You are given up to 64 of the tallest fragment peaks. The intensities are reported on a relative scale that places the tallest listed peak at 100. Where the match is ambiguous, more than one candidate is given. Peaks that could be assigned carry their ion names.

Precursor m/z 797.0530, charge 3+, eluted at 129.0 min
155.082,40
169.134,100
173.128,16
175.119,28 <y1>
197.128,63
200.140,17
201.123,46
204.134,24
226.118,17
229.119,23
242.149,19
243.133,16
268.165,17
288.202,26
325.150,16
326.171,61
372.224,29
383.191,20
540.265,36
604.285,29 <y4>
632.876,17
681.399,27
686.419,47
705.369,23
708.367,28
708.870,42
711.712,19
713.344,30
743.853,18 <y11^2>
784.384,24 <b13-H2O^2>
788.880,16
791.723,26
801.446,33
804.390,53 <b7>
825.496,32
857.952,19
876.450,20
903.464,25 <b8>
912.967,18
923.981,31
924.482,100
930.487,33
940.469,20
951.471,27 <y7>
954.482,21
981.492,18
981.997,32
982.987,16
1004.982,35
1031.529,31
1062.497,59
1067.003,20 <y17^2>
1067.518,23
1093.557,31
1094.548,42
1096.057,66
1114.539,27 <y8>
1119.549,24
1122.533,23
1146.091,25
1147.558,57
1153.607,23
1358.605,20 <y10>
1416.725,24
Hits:
1. KQSTMDLVKEDYFSIWENR (0.90)
PTMs: none
Theoretical neutral mass: 2388.1420 Da
Precursor error: -2.0 ppm
Explained intensity: 14%
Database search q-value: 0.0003
Protein match: Uncharacterized protein (aq_644, O66885)
Measured neutral mass: 2388.137 Da
Order not fixed by the main ion series: K1-Q2, S3-L7, E10-D11, F13-I15, W16-N18

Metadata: Derived from Aquifex aeolicus. Experimental condition: strain: VF5; material: cells; medium: SME mineral medium with H2/CO2 and thiosulfate; time: late exponential phase; extract: soluble fraction. The peptides result from digestion with trypsin. Instrument = Q Exactive; fragmentation = HCD.